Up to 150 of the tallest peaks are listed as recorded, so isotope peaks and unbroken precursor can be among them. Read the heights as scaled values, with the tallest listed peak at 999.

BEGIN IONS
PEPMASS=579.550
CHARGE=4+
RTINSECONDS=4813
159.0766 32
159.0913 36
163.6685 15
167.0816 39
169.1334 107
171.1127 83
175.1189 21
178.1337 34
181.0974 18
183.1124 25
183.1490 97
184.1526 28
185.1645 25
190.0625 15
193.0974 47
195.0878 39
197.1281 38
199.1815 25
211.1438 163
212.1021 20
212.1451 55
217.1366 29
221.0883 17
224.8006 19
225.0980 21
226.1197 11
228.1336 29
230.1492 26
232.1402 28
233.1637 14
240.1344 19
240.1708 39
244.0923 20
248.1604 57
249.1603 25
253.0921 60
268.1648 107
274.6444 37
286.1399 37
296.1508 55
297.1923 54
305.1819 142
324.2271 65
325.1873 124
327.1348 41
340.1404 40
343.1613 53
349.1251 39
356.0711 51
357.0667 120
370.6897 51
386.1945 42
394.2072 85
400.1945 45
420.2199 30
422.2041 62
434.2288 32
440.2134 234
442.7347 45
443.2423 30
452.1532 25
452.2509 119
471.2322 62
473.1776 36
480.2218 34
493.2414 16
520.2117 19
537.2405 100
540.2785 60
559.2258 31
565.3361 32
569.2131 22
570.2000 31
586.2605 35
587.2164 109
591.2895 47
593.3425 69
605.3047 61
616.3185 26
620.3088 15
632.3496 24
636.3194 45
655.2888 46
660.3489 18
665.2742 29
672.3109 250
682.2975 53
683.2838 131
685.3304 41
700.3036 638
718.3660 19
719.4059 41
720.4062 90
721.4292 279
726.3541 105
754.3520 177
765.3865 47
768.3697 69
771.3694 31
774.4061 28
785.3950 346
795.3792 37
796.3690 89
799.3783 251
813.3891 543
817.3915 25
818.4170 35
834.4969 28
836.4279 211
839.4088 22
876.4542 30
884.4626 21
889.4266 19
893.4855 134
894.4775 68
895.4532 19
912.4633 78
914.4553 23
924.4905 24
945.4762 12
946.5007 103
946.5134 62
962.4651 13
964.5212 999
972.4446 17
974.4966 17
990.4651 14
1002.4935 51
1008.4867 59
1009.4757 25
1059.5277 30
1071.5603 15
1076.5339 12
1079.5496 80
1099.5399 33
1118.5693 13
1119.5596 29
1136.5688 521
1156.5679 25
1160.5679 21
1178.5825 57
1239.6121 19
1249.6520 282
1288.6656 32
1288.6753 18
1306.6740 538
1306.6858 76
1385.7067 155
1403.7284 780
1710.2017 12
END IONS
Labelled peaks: 964.5212 [y9], 1403.7284 [y14], 700.3036 [b6], 813.3891 [b7], 1306.6740 [y13], 1136.5688 [y11], 785.3950 [a7], 1249.6520 [y12], 721.4292 [y6], 672.3109 [a6], 440.2134 [PGLGD internal], 1385.7067 [y14-H2O], 305.1819 [y3], 893.4855 [y8], 683.2838 [b6-NH3], 325.1873 [PGLG internal], 452.2509 [y4], 169.1334 [VP-CO internal], 268.1648 [PGL internal], 537.2405 [b5], 796.3690 [b7-NH3], 171.1127 [GL internal], 1079.5496 [y10], 912.4633 [b8], 471.2322 [HGYI internal], 946.5134 [y9-H2O], 253.0921 [DH internal], 540.2785 [y10(2+)], 248.1604 [y2], 343.1613 [b3], 682.2975 [b6-H2O], 400.1945 [AGDR internal], 195.0878 [HG internal], 197.1281 [VP internal], 286.1399 [LGD internal], 795.3792 [b7-H2O], 473.1776 [DHGY internal], 480.2218 [b4], 159.0766 [GT internal], 1288.6656 [y13-H2O], 565.3361 [y5], 876.4542 [y8-NH3], 228.1336 [b2], 230.1492 [y2-H2O], 884.4626 [a8], 225.0980 [DH-CO internal], 244.0923 [GDA internal], 520.2117 [b5-NH3], 1118.5693 [y11-H2O], 1076.5339 [b21-NH3(2+)]
Peptide: LNDHGYIVPGLGDAGDRLFGTK
Estimated probability: 0.99
Lower-ranked matches: n/a
Modified residues: none
Molecular formula: C103H159N29O32
Monoisotopic mass: 2314.1706 Da
Protein: Uracil phosphoribosyltransferase (upp, A0A0B6ATA7)
Position in protein: 188-209
Organism: Priestia megaterium
Measured neutral mass: 2314.171 Da
Order not fixed by the main ion series: L1-N2, G15-D16, T21-K22

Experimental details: This one is from Priestia megaterium NBRC 15308 = ATCC 14581. Proteomic analysis of Priestia megaterium cells on a Q Exactive mass spectrometer. Conditions of this sample: strain: NBRC 15308 (ATCC 14581). Proteins were cut into peptides with trypsin. Tandem mass spectra were obtained on Q Exactive.